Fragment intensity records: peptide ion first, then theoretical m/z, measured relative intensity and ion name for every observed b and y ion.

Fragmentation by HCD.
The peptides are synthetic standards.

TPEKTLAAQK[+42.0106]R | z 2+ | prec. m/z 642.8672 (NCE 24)
175.119 17 y_1
199.108 15 b_2
328.150 20 b_3
456.245 47 b_4
473.283 19 y_3
479.296 34 y_8++
543.817 55 y_9++
544.320 65 y_4
557.293 21 b_5
592.343 62 y_10++
615.357 67 y_5
670.377 28 b_6
728.441 61 y_6
741.414 31 b_7
812.451 16 b_8
829.489 100 y_7
957.584 26 y_8
1086.627 20 y_9

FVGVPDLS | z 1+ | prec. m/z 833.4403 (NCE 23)
247.144 3 b_2
304.166 6 b_3
403.234 12 b_4
431.214 100 y_4
530.282 1 y_5
587.304 4 y_6
615.314 1 b_6
728.398 8 b_7

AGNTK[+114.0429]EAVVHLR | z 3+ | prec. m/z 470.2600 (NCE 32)
129.066 18 b_2
175.119 24 y_1
213.135 26 y_3++
243.109 8 b_3
262.669 21 y_4++
288.203 28 y_2
312.203 7 y_5++
344.156 5 b_4
347.722 8 y_6++
358.172 1 b_6++
393.691 2 b_7++
412.243 7 y_7++
425.262 100 y_3
443.225 12 b_8++
524.330 100 y_4
533.312 21 y_8++
583.836 24 y_9++
586.294 3 b_5
617.831 1 b_11++
623.399 32 y_5
640.857 6 y_10++
669.368 7 y_11++
694.436 40 y_6
715.337 6 b_6
786.374 11 b_7
823.478 39 y_7
885.442 5 b_8
1065.616 4 y_8

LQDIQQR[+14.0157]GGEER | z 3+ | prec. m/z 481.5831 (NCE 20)
242.150 15 b_2
304.162 2 y_2
357.177 3 b_3
359.186 1 y_6++
423.215 2 y_7++
487.244 6 y_8++
543.786 9 y_9++
570.294 1 b_10++
601.300 100 y_10++
665.329 20 y_11++

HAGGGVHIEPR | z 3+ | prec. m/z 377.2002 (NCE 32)
175.119 40 y_1
209.103 37 b_2
266.125 3 b_3
272.172 100 y_2
308.651 22 b_7++
323.146 2 b_4
326.182 55 y_5++
365.193 3 b_8++
375.716 2 y_6++
380.168 26 b_5
401.214 40 y_3
404.227 4 y_7++
429.714 3 b_9++
432.738 6 y_8++
461.249 20 y_9++
479.236 64 b_6
496.767 13 y_10++
514.298 98 y_4
616.295 3 b_7
651.357 46 y_5
750.426 3 y_6
864.469 3 y_8

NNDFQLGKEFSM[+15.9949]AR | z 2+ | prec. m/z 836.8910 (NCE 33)
175.119 17 y_1
229.093 64 b_2
246.156 9 y_2
344.120 100 b_3
393.191 5 y_3
471.229 3 y_8++
480.223 17 y_4
491.188 34 b_4
527.771 7 y_9++
591.800 5 y_10++
619.247 19 b_5
627.292 26 y_5
665.335 27 y_11++
714.317 4 b_12++
722.848 15 y_12++
732.331 10 b_6
756.334 40 y_6
779.870 9 y_13++
789.353 2 b_7
884.429 14 y_7
941.451 75 y_8
1046.490 5 b_9
1054.535 44 y_9
1182.594 17 y_10
1193.559 3 b_10
1329.662 7 y_11
1444.689 4 y_12

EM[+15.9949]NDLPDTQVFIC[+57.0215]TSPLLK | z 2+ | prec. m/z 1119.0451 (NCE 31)
260.197 11 y_2
277.085 20 b_2
470.334 48 y_4
506.155 30 b_4
557.366 16 y_5
619.239 18 b_5
658.413 16 y_6
818.444 48 y_7
931.528 25 y_8
1078.597 36 y_9
1177.665 18 y_10
1305.724 8 y_11
1406.771 8 y_12
1618.851 100 y_14
1731.935 9 y_15

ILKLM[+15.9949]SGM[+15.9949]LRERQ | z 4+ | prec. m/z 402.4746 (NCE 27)
147.076 4 y_1
303.178 2 y_2
355.270 2 b_3
418.209 1 y_10+++
453.235 2 y_7++
460.908 52 y_11+++
496.751 10 y_8++
498.602 100 y_12+++
570.268 16 y_9++
626.810 53 y_10++
690.858 3 y_11++

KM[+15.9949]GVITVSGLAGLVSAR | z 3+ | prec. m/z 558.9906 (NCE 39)
175.119 56 y_1
246.156 8 y_2
276.138 3 b_2
333.188 25 y_3
432.257 35 y_4
445.244 4 b_9++
545.341 22 y_5
602.362 100 y_6
646.359 23 b_6
673.399 63 y_7
745.428 9 b_7
786.483 8 y_8
843.505 15 y_9
889.481 27 b_9
930.537 15 y_10
1002.565 4 b_10

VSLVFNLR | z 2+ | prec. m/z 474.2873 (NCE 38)
175.119 26 y_1
187.108 21 b_2
288.203 6 y_2
300.192 8 b_3
402.246 15 y_3
549.314 100 y_4
648.383 83 y_5
761.467 48 y_6
848.499 65 y_7